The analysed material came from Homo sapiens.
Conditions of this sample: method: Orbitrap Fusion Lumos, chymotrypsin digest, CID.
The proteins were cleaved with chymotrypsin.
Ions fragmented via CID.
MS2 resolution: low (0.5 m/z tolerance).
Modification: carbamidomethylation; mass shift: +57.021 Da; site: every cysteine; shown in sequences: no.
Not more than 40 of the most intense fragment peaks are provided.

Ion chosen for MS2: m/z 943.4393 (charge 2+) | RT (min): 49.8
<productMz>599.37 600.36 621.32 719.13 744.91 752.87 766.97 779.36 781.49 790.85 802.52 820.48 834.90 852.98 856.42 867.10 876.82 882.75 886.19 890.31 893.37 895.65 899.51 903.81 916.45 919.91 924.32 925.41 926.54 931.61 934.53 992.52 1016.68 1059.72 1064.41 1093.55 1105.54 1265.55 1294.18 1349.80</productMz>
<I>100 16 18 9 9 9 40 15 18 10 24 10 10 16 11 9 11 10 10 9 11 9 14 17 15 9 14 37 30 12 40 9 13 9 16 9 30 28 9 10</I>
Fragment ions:
- 621.32: y6
- 992.52: b10
- 1265.55: b12 +LC
- 766.97: b15²⁺ +PAV
- 802.52: b16²⁺ +A
- 781.49: y7 or b7
- 1105.54: y11 or b11
- 934.53: prec-H2O²⁺
Best hit: ACQVQGHPGGLCPAVATY, 90%
Calculated mass: 1884.8611 Da
Precursor mass error: +1.6 ppm
Intensity explained: 29%
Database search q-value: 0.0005
Order not shown by the fragments: A1-G10, L11-C12, P13-V15, T17-Y18